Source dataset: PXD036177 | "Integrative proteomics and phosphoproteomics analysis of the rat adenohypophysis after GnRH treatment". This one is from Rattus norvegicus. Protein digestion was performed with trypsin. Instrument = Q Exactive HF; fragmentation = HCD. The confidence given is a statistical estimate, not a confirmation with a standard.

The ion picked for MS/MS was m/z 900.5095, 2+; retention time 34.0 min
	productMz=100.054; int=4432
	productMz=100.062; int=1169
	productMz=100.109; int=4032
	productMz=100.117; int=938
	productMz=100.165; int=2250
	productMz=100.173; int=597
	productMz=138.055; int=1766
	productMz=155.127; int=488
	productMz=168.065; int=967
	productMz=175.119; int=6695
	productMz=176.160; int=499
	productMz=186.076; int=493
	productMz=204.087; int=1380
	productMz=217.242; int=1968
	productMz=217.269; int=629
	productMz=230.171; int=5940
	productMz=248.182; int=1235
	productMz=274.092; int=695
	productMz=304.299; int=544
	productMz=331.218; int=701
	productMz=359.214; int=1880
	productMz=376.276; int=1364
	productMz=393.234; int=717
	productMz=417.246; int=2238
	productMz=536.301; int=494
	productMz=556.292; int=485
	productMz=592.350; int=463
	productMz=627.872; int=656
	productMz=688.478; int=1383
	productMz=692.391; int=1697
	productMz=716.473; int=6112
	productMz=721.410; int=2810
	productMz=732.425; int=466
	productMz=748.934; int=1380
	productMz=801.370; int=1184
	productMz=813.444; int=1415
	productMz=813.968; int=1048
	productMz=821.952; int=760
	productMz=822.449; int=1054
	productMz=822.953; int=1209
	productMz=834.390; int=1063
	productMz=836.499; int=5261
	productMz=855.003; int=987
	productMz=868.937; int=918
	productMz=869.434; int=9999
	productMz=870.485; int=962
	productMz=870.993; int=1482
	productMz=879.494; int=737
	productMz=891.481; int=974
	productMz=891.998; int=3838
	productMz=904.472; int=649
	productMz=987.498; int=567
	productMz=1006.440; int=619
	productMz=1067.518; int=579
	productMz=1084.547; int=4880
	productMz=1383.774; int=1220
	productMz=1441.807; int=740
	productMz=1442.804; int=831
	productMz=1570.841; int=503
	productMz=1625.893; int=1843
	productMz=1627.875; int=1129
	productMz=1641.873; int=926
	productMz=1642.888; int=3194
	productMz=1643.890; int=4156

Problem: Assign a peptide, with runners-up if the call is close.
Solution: [TMT6plex]-EK[TMT6plex]PPC[Carbamidomethyl]LAELER
P(correct): 99%
Competing matches: nothing close

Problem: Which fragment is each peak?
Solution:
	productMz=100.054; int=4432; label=unassigned
	productMz=100.062; int=1169; label=unassigned
	productMz=100.109; int=4032; label=unassigned
	productMz=100.117; int=938; label=unassigned
	productMz=100.165; int=2250; label=unassigned
	productMz=100.173; int=597; label=unassigned
	productMz=138.055; int=1766; label=unassigned
	productMz=155.127; int=488; label=unassigned
	productMz=168.065; int=967; label=unassigned
	productMz=175.119; int=6695; label=y1+
	productMz=176.160; int=499; label=unassigned
	productMz=186.076; int=493; label=unassigned
	productMz=204.087; int=1380; label=unassigned
	productMz=217.242; int=1968; label=unassigned
	productMz=217.269; int=629; label=unassigned
	productMz=230.171; int=5940; label=whole tag
	productMz=248.182; int=1235; label=unassigned
	productMz=274.092; int=695; label=unassigned
	productMz=304.299; int=544; label=unassigned
	productMz=331.218; int=701; label=a1+
	productMz=359.214; int=1880; label=b1+
	productMz=376.276; int=1364; label=unassigned
	productMz=393.234; int=717; label=unassigned
	productMz=417.246; int=2238; label=y3+
	productMz=536.301; int=494; label=unassigned
	productMz=556.292; int=485; label=unassigned
	productMz=592.350; int=463; label=b6++
	productMz=627.872; int=656; label=b7++
	productMz=688.478; int=1383; label=a2+
	productMz=692.391; int=1697; label=b8++
	productMz=716.473; int=6112; label=b2+
	productMz=721.410; int=2810; label=y10++
	productMz=732.425; int=466; label=unassigned
	productMz=748.934; int=1380; label=b9++
	productMz=801.370; int=1184; label=unassigned
	productMz=813.444; int=1415; label=unassigned
	productMz=813.968; int=1048; label=unassigned
	productMz=821.952; int=760; label=unassigned
	productMz=822.449; int=1054; label=unassigned
	productMz=822.953; int=1209; label=unassigned
	productMz=834.390; int=1063; label=unassigned
	productMz=836.499; int=5261; label=unassigned
	productMz=855.003; int=987; label=unassigned
	productMz=868.937; int=918; label=unassigned
	productMz=869.434; int=9999; label=unassigned
	productMz=870.485; int=962; label=unassigned
	productMz=870.993; int=1482; label=unassigned
	productMz=879.494; int=737; label=unassigned
	productMz=891.481; int=974; label=unassigned
	productMz=891.998; int=3838; label=parent-NH3++
	productMz=904.472; int=649; label=unassigned
	productMz=987.498; int=567; label=y8+
	productMz=1006.440; int=619; label=unassigned
	productMz=1067.518; int=579; label=y9-NH3+
	productMz=1084.547; int=4880; label=y9+
	productMz=1383.774; int=1220; label=b8+
	productMz=1441.807; int=740; label=y10+
	productMz=1442.804; int=831; label=y10+ isotope
	productMz=1570.841; int=503; label=unassigned
	productMz=1625.893; int=1843; label=b10+
	productMz=1627.875; int=1129; label=unassigned
	productMz=1641.873; int=926; label=unassigned
	productMz=1642.888; int=3194; label=unassigned
	productMz=1643.890; int=4156; label=unassigned

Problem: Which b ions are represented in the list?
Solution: b1, b2, b6, b7, b8, b9 and b10.

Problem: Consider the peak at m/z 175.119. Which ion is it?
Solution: At m/z 175.119 the ion is y1+, which denotes the last residue (R), charge 1+.

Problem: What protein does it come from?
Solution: SPARC/osteonectin, cwcv and kazal like domains proteoglycan 2 (Spock2, A0ABK0M3A9), residues 308 to 318.